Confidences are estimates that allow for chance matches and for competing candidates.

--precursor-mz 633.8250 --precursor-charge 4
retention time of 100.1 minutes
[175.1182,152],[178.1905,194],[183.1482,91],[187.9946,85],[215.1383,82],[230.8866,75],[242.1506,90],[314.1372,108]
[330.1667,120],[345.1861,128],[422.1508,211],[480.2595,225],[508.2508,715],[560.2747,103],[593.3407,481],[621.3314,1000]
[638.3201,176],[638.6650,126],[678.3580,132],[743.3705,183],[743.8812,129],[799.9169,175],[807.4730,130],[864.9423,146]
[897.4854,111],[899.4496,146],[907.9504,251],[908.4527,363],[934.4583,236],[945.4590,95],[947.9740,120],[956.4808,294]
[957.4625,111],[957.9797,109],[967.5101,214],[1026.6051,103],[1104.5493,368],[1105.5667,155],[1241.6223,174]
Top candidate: RTSYLPSEIMLHHC[+57.0215]FASLLTR
Assignment confidence: near certain, 99%
Other contenders: none found
Modified residues: carbamidomethylation on C14
Formula: C112H178N32O31S2
Matched intensity: 67%
Bonds covered: 11 of 20
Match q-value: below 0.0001
Protein's organism: Homo sapiens
Order not fixed by the main ion series: R1-S3, S7-E8, M10-L11, F15-T20
Labelled peaks: y1 = 175.1182, int LT = 215.1383, int SEI = 330.1667, b3 = 345.1861, b4 = 508.2508, a5 = 593.3407, b5 = 621.3314, y12++ = 743.3705, y13++ = 799.9169, y7 = 807.4730, y15-NH3++ = 899.4496, y15++ = 907.9504, y15++ isotope = 908.4527, b8 = 934.4583, y16-NH3++ = 947.9740, y16++ = 956.4808, y8 = 967.5101, y9 = 1104.5493, y10 = 1241.6223

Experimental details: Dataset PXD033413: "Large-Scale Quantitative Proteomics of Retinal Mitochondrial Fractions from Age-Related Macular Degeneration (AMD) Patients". Organism of origin: Homo sapiens. Digestion protease: trypsin. Instrument | Orbitrap Fusion Lumos.